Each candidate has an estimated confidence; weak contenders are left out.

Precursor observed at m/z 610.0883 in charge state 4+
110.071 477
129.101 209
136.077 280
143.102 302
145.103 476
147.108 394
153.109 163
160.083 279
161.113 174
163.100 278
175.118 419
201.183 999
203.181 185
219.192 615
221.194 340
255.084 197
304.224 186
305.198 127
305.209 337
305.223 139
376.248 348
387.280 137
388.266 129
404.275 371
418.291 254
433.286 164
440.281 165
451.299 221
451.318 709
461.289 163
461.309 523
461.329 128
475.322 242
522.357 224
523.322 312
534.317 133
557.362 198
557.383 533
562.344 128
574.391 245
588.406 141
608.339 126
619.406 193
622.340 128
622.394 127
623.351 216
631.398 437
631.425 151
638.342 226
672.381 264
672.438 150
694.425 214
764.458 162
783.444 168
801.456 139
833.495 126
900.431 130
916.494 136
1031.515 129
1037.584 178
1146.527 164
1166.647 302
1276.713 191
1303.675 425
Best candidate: (itraq8)-VGLGVEK(itraq8)DDDEN(deam)GLVLR (prob. 98%)
Modified residues: an iTRAQ 8-plex tag on the N-terminus, an iTRAQ 8-plex tag on K7 and deamidation on N12
Chemical formula: C91[13C]14H177N27[15N]2O36
Error: -3.3 ppm
Explained intensity: 21%
Bond coverage: 11 of 16
Measured neutral mass: 2436.324 Da
Peak labels:
ion	m/z
y1	175.118
y3	387.280
b1	404.275
b2	461.309
y5	557.383
b3	574.391
b4	631.398
y7-H2O	783.444
y7	801.456
y8	916.494
y9	1031.515
y10	1146.527

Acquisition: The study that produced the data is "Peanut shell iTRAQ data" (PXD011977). Derived from Arachis hypogaea. The sample: run type: fraction series; material: shell; extract: high-pH reversed-phase peptide fraction; itraq channels: mixed treatment conditions. The protease used was trypsin. Acquisition was done on TripleTOF 5600.